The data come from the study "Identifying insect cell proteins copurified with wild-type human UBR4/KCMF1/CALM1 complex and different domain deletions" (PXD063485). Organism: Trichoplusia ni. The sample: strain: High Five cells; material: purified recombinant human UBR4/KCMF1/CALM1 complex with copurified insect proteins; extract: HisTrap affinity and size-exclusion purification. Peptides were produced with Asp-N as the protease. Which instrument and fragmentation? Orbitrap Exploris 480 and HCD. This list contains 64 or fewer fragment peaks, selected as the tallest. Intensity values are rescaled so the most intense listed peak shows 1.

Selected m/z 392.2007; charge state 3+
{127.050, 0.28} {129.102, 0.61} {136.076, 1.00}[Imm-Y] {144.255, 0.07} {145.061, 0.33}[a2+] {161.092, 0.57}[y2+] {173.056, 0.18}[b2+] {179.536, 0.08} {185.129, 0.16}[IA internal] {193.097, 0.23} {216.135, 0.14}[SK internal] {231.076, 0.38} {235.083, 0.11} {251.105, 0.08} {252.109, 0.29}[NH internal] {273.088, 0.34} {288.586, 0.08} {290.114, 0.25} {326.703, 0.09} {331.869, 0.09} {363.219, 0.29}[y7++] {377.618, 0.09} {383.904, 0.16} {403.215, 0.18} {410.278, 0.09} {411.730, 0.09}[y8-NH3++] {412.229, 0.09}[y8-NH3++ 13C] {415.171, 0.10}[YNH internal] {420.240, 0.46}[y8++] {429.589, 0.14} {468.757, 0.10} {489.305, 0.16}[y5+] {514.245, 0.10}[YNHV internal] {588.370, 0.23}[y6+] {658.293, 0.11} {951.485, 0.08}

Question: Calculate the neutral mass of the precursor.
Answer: It is 1173.580 Da, since (m/z − 1.00728) × 3 gives that value.

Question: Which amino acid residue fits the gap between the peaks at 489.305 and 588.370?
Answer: The residue matching the gap of 99.065 is valine (V), residue mass 99.068.

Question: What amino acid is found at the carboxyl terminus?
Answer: Alanine (A).

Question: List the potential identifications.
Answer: DGYNHVSKIAA
How sure: confident, 99%

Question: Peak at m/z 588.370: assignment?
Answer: It is y6+ at m/z 588.370: the last 6 residues (VSKIAA), charge 1+.

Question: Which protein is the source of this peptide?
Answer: GATOR complex protein NPRL2-like (LOC113504071, A0A7E5WMI3), residues 270 to 280.

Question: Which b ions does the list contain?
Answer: b2.

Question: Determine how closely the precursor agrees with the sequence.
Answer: The calculated m/z equals 392.1999; accordingly, the error equals +2.1 ppm.